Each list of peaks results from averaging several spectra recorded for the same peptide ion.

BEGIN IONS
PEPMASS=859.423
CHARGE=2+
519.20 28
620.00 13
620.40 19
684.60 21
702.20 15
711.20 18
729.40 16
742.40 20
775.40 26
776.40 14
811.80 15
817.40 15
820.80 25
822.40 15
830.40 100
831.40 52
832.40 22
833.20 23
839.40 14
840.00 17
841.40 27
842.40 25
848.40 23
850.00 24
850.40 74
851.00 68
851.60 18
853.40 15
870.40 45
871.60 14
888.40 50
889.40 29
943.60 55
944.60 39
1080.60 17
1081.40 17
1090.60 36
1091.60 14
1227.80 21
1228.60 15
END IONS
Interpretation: ATGSSSHFLPITQEDK
Conf.: 90%
Alternatives: n/a
PTMs: none
Calculated monoisotopic mass: 1716.8319 Da
Explained intensity: 57%
Order not fixed by the main ion series: A1-S6, P10-I11, Q13-K16
Assigned peaks: y7 (830.40) | precursor-H2O(2+) (850.40) | y8 (943.60) | y7 M+1 (831.40) | b9 (888.40) | b9-H2O (870.40) | y8 M+1 (944.60) | y9 (1090.60) | b9 M+1 (889.40) | y4 (519.20) | b8 (775.40) | y10 (1227.80) | y5 (620.40) | b11-H2O (1080.60) | b8 M+1 (776.40) | b9-H2O M+1 (871.60) | y9 M+1 (1091.60)

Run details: The sample was obtained from Danio rerio. Fragmentation was carried out by CID. Fragments were measured at unit resolution, so match them within 0.5 m/z.